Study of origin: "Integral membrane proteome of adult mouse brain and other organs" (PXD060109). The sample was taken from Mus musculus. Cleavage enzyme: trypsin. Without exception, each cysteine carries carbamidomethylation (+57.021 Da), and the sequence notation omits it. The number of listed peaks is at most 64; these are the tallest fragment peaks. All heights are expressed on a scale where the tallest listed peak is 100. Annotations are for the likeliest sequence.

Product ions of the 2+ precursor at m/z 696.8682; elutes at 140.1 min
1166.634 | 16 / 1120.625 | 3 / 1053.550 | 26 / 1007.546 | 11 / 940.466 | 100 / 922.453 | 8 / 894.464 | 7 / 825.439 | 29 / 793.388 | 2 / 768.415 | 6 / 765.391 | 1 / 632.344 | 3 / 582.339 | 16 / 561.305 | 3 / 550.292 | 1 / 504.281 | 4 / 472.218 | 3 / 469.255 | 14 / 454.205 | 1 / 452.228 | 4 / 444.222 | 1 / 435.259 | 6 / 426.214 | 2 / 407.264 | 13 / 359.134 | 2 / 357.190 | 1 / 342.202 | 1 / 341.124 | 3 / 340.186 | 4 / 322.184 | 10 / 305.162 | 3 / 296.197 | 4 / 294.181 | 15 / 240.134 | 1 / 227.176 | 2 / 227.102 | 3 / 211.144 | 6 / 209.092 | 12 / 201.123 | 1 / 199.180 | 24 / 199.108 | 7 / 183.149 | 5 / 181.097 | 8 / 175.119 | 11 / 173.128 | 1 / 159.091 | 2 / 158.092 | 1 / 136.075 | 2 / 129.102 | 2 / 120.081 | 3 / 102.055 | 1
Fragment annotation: 175.12 = y1 | 322.18 = y2 | 469.26 = y3 | 582.34 = y4 | 768.42 = y5 | 825.44 = y6 | 940.47 = y7 | 1053.55 = y8 | 1166.63 = y9 | 632.34 = y10²⁺ | 227.10 = b2 | 340.19 = b3 | 158.09 = y1-NH3 | 305.16 = y2-NH3 | 452.23 = y3-NH3 | 922.45 = y7-H2O | 209.09 = b2-H2O | 435.26 = b4-H2O | 550.29 = b5-H2O | 793.39 = b7-H2O | 102.06 = a1 | 199.11 = a2 | 183.15 = int. PL-CO | 199.18 = int. LI-CO | 211.14 = int. PL | 227.18 = int. LI | 341.12 = int. S(fo)GW-H2O | 342.20 = int. LIS(fo) | 357.19 = int. GWL | 359.13 = int. S(fo)GW | 472.22 = int. IS(fo)GW | 120.08 = Imm-F | 159.09 = Imm-W
Putative peptide: EPLIS(fo)GWLFFR
Reliability: 0.90
Modifications: formylation on S5; Molecular formula: C69H97N15O16; Calculated monoisotopic mass: 1391.7238 Da; Precursor mass error: -1.4 ppm; Share of listed intensity explained: 81%; Order taken from the database: none